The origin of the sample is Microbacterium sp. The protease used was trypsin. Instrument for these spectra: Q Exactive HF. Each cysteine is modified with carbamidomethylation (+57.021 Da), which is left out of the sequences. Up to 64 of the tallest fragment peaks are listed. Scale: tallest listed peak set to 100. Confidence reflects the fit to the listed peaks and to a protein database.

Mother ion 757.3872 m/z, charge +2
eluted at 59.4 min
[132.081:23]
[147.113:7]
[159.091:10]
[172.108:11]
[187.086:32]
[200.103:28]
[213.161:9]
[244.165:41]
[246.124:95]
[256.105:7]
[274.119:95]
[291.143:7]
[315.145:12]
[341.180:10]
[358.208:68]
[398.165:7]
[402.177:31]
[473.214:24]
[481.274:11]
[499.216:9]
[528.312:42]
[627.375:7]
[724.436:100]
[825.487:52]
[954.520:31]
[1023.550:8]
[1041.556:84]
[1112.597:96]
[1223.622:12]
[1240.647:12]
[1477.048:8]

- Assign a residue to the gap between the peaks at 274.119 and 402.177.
  The gap comes to 128.058. The residue that fits is glutamine (Q), residue mass 128.059.

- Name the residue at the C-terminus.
  Lysine [K].

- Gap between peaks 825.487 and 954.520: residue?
  gap=129.033; residue=glutamate (E); residue mass=129.043

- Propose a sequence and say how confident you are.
  SWQASETPVGINPK (confidence 0.99)

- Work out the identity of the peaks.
  y1 147.113
imm. W 159.091
int. QA-CO 172.108
int. QA 200.103
y2 244.165
a2 246.124
b2-H2O 256.105
b2 274.119
int. WQ 315.145
y3-NH3 341.180
y3 358.208
b3 402.177
b4 473.214
int. PVGIN 481.274
y5 528.312
y6 627.375
y7 724.436
y8 825.487
y9 954.520
y10-H2O 1023.550
y10 1041.556
y11 1112.597
y12-NH3 1223.622
y12 1240.647

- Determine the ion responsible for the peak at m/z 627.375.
  The peak at m/z 627.375 is the ion y6, which here means the last 6 residues (VGINPK), charge 1+.

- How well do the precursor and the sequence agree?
  The deviation from the calculated m/z of 757.3859 is +1.7 ppm.

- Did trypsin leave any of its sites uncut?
  No missed cleavages.

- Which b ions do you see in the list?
  b2, b3 and b4.